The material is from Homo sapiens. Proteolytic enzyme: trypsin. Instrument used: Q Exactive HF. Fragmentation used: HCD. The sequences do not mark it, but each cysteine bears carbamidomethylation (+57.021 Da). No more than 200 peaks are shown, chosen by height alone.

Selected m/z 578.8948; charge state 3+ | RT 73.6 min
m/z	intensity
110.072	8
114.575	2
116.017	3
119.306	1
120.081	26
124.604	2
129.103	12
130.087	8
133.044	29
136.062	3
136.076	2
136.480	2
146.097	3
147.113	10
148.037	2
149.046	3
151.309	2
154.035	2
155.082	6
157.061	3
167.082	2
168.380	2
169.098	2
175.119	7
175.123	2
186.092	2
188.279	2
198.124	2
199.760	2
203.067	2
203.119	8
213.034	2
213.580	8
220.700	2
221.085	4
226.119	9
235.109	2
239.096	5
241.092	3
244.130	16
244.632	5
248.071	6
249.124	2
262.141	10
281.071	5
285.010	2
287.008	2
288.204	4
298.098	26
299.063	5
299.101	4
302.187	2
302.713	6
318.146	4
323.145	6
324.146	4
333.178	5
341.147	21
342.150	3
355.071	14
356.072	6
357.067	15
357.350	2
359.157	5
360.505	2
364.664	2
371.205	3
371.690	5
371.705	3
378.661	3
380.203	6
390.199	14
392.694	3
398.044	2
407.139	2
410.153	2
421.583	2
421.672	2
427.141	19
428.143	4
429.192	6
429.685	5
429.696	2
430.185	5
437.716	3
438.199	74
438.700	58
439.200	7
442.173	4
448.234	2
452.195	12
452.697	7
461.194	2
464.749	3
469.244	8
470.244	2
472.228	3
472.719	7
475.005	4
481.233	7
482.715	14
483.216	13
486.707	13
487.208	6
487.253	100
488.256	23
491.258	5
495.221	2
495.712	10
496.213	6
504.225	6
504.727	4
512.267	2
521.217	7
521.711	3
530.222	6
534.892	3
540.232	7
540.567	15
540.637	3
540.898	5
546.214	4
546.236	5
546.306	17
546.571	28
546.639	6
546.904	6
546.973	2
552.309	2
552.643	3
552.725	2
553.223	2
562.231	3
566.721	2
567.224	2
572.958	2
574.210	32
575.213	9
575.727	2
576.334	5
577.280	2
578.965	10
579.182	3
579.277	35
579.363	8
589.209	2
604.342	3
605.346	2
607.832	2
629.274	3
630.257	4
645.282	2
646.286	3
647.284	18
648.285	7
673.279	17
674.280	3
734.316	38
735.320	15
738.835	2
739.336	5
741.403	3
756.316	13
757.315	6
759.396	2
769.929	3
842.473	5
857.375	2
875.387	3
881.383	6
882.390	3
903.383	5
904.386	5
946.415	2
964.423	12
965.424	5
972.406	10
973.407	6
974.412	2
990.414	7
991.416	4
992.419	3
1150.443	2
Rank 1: CHEFVT(+79.97)FSCPGADK (0.99)
Mods: phosphorylation on T6 | Formula: C71H104N19O26PS2 | Monoisotopic mass: 1733.6579 Da | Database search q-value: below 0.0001 | Measured neutral mass: 1733.663 Da
Fragment matches:
110.07: imm H
120.08: imm F
129.10: y(1)-H2O+
130.09: y(1)-NH3+
133.04: a(1)+
147.11: y(1)+
155.08: int PG
226.12: int PGA
235.11: int FS
244.13: y(5)++
244.63: y(5)++ 13C
248.07: int SC
262.14: y(2)+
298.10: b(2)+
299.10: b(2)+ 13C
333.18: y(3)+
341.15: int PGAD
342.15: int PGAD 13C
378.66: b(6)-H3PO4++
390.20: y(4)+
427.14: b(3)+
428.14: b(3)+ 13C
452.20: b(7)-H3PO4++
452.70: b(7)-H3PO4++ 13C
469.24: y(5)-H2O+
470.24: y(5)-H2O+ 13C
482.72: y(9)-H3PO4++
483.22: y(9)-H3PO4++ 13C
487.25: y(5)+
488.26: y(5)+ 13C
495.71: b(8)-H3PO4++
496.21: b(8)-H3PO4++ 13C
546.21: a(4)+
546.24: precursor-H3PO4+++
574.21: b(4)+
575.21: b(4)+ 13C
575.73: b(9)-H3PO4++
629.27: y(6)-H2O+
630.26: y(6)-NH3+
645.28: a(5)+
647.28: y(6)+
648.29: y(6)+ 13C
673.28: b(5)+
674.28: b(5)+ 13C
734.32: y(7)+
735.32: y(7)+ 13C
738.84: y(13)-H3PO4++
756.32: b(6)-H3PO4+
757.32: b(6)-H3PO4+ 13C
881.38: y(8)+
882.39: y(8)+ 13C
903.38: b(7)-H3PO4+
904.39: b(7)-H3PO4+ 13C
964.42: y(9)-H3PO4+
965.42: y(9)-H3PO4+ 13C
990.41: b(8)-H3PO4+
991.42: b(8)-H3PO4+ 13C
992.42: b(8)-H3PO4+ 13C2
1150.44: b(9)-H3PO4+